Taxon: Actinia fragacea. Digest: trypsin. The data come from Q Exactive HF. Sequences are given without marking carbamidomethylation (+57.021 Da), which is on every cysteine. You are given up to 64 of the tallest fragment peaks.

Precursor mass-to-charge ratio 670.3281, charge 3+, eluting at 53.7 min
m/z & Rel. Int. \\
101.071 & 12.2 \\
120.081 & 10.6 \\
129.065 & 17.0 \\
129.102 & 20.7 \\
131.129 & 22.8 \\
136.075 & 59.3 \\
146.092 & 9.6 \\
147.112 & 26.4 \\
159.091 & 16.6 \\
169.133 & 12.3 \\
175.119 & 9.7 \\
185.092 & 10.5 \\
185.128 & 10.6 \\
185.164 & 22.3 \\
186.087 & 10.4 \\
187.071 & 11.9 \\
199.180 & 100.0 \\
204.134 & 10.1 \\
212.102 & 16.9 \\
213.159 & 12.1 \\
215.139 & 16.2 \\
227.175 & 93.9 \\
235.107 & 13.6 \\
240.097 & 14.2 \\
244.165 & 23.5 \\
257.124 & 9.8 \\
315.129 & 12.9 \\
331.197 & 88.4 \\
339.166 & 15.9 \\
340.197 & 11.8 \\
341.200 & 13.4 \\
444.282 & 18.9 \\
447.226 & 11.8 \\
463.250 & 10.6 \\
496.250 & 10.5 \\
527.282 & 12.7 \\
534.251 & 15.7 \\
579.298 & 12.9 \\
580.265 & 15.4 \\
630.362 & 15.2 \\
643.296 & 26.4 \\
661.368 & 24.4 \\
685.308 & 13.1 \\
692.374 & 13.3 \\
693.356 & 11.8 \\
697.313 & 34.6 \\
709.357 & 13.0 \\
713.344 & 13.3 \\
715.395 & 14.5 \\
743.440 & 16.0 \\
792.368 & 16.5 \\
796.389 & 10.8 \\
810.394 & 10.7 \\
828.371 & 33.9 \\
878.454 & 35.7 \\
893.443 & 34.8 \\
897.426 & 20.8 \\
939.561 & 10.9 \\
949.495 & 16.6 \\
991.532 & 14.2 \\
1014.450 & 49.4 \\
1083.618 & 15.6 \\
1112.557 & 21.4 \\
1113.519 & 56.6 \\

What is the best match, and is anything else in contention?
GAGEVILPNCTSIYTNDGK - almost certain, 99%

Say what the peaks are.
101.07 a2, 129.07 b2, 129.10 y1-18, 136.08 Y immonium, 147.11 y1, 186.09 b3, 204.13 y2, 315.13 b4, 527.28 b6, 534.25 y5, 685.31 y12(2+), 697.31 y6, 810.39 y7, 897.43 y8
Probable second peptide in the scan: QQSGPVIWIPSK/2 at m/z 670.37, with 257.12 b2, 331.20 y3, 444.28 y4, 630.36 y5, 743.44 y6, 939.56 y8, 1083.62 y10